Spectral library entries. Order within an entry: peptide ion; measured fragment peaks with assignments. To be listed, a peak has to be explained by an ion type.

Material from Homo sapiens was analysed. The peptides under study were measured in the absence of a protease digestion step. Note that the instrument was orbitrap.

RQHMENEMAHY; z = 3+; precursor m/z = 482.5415
102.055:6.0 "imm. E",104.053:34.7 "imm. M",
110.072:100.0 "imm. H",112.087:2.8 "imm. R-NH3",
136.076:73.8 "imm. Y",182.081:46.1 "y1",
209.105:2.3 "int AH",211.618:4.0 "b3^2",
244.093:2.9 "int EN",285.168:10.0 "b2",
301.130:3.0 "y2-H2O",319.139:24.0 "y2",
340.143:2.7 "int MAH",341.660:4.7 "b5^2",
390.175:9.5 "y3",394.232:9.8 "a3",
398.686:4.0 "b6^2",422.226:59.7 "b3",
463.202:18.1 "b7^2",521.222:5.1 "y4",
528.727:3.8 "b8^2",553.260:4.3 "b4",
682.317:3.3 "b5",764.304:9.3 "y6",
925.376:4.7 "b7"
Estimated confidence: almost certain, 99%

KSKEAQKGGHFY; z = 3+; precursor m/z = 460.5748
101.108:3.1 "a1",110.071:14.9 "imm. H",
115.051:2.6 "int GG",120.081:100.0 "imm. F",
136.076:86.8 "imm. Y",182.081:72.2 "y1",
198.123:2.9 "b2-H2O",199.108:4.2 "b2-NH3",
216.135:15.4 "b2",252.110:11.8 "int GGH",
285.133:3.0 "int HF",327.167:4.8 "int SKE-H2O",
329.149:26.4 "y2",345.177:4.5 "int SKE",
380.204:8.1 "int KGGH",399.177:8.3 "int GGHF",
454.220:2.4 "y8^2",455.262:5.0 "b4-H2O",
517.771:8.5 "b10-NH3^2",580.247:17.1 "y5",
626.313:3.4 "y11^2",655.343:3.3 "b6-NH3",
672.361:4.3 "b6",708.343:20.6 "y6",
907.443:8.1 "y8",1036.485:9.9 "y9",
1051.564:19.7 "b10",1379.703:44.9 "precursor"
Estimated confidence: almost certain, 99%

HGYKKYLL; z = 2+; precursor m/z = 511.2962
84.082:23.9 "imm. K-NH3",86.097:84.0 "imm. L/I",
110.072:100.0 "imm. H",132.102:6.6 "y1",
136.076:30.1 "imm. Y",167.093:1.8 "a2",
195.088:27.6 "b2",245.186:15.7 "y2",
249.161:15.2 "int YL-CO",257.197:2.3 "int KK",
277.155:6.3 "int YL",292.166:2.9 "int YK",
340.140:7.0 "b3-H2O",349.185:3.1 "int GYK",
358.152:6.4 "b3",380.201:2.4 "b6-H2O^2",
405.251:2.3 "int KYL",477.282:2.8 "int GYKK",
486.245:7.6 "b4",536.348:2.9 "y4",
596.332:3.9 "b5-H2O",614.339:9.8 "b5",
664.439:2.2 "y5",759.386:11.9 "b6-H2O",
777.406:16.8 "b6",862.493:10.9 "a7",
884.524:12.1 "y7",890.496:22.3 "b7",
1021.586:32.6 "precursor"
Estimated confidence: almost certain, 99%

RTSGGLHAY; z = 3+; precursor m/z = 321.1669
74.061:4.1 "imm. T",86.097:51.6 "imm. L/I",
87.056:4.7 "int GG-CO",110.072:100.0 "imm. H",
112.088:12.9 "imm. R-NH3",115.051:4.0 "int GG",
136.076:19.5 "imm. Y",181.110:4.1 "int HA-CO",
182.082:9.8 "y1",209.104:20.4 "int HA",
223.157:3.0 "int LH-CO",230.162:6.6 "a2",
240.146:18.5 "b2-H2O",251.150:17.9 "int LH",
258.156:19.5 "b2",308.172:22.9 "int GLH",
317.194:9.3 "a3",327.178:42.8 "b3-H2O",
345.188:19.3 "b3",365.194:9.5 "int GGLH",
374.215:7.6 "a4",379.210:8.7 "int GLHA",
384.202:2.7 "b4-H2O",390.178:24.3 "y3",
402.212:18.7 "b4",459.233:6.1 "b5",
503.262:7.9 "y4",560.284:10.8 "y5",
572.316:5.5 "b6",617.305:5.9 "y6"
Estimated confidence: almost certain, 99%